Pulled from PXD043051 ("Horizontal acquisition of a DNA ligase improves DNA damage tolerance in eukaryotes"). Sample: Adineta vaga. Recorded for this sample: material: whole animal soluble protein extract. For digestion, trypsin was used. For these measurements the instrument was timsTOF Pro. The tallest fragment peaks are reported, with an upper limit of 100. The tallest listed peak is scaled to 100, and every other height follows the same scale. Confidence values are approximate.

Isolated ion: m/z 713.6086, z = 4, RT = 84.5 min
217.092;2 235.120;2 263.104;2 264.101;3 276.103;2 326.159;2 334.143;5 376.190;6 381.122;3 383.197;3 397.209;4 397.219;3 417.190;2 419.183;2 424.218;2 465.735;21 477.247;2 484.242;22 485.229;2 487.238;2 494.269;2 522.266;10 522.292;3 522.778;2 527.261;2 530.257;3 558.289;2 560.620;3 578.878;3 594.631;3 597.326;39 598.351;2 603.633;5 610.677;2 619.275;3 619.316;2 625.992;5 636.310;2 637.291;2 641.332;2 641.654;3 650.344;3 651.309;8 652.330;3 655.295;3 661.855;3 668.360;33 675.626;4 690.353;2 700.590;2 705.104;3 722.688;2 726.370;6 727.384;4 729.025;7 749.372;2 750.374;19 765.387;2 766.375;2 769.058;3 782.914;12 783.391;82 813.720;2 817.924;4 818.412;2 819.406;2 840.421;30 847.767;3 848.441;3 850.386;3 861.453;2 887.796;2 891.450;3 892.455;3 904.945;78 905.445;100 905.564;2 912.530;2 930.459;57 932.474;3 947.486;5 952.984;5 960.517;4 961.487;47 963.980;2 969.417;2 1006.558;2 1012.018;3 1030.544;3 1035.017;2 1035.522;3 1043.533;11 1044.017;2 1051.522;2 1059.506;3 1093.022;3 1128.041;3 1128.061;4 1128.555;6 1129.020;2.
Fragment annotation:
y3 +YSK: 397.209
y4 +S: 484.242
y5 +I: 597.326
y6 +A: 668.360
y7 +D: 783.391
y8 +F: 930.459
y8++: 465.735
y9 +I: 1043.533
y13++: 765.387
y19++: 1051.522
b5: 522.266
b6 +E: 651.309
b6++: 326.159
b7 +V: 750.374
b8++ +P: 424.218
b9 +I: 960.517
b13++: 661.855
b14++ +E: 726.370
b15++ +I: 782.914
b16++ +D: 840.421
b16+++: 560.620
b17++ +E: 904.945
b17+++: 603.633
b18++ +I: 961.487
b18+++: 641.332
b19++ +F: 1035.017
b19+++: 690.353
b21++ +DA: 1128.061
y6-H2O: 650.344
y7-NH3: 766.375
y7-H2O++: 383.197
internal HP: 235.120
internal FD: 263.104
internal FDA: 334.143
internal IFD: 376.190
internal HPIE: 477.247
internal PAEIDE: 655.295
b17++ M+1: 905.445
b19++ M+1: 1035.522
b21++ M+1: 1128.555
Sequence: SSHPIEVPIGHPAEIDEIFDAISYSK (0.99)
Formula: C129H195N31O42 | Precursor mass error: -0.8 ppm | Intensity explained: 80% | Bond coverage: 16 of 25 | Order not shown by the fragments: S1-I5, G10-A13, Y24-K26